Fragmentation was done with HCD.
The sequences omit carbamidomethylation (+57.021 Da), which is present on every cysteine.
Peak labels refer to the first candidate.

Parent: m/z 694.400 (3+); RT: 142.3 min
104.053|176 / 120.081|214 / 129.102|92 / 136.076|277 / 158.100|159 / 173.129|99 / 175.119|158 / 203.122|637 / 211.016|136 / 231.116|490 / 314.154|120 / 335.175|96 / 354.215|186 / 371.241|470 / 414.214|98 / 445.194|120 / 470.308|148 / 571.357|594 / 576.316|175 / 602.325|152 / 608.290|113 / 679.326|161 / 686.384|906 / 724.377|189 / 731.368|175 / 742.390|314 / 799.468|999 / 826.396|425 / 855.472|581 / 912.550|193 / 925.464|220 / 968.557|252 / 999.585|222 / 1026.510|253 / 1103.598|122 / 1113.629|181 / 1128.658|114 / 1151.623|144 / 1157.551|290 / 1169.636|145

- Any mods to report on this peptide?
  No.

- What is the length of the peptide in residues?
  It has 19 residues.

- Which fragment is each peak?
  175.119 y1, 371.241 y3, 470.308 y4, 571.357 y5, 686.384 y6, 799.468 y7, 912.550 y8, 999.585 y9, 1113.629 y10, 414.214 b3, 742.390 b7, 855.472 b8, 968.557 b9, 1169.636 b11, 354.215 y3-NH3, 724.377 b7-H2O, 1151.623 b11-H2O, 576.316 b11-H2O^2, 136.076 imm. Y

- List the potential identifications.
    LYHAGTVLLNSLLDTVPVR, 99%

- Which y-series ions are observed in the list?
  y1, y3, y4, y5, y6, y7, y8, y9 and y10.

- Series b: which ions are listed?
  b3, b7, b8, b9 and b11.

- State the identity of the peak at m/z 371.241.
  That's y3 at m/z 371.241, in other words the last 3 residues (PVR), charge 1+.

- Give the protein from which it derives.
  Phospholipid transfer protein (PLTP, P55058), residues 188 to 206.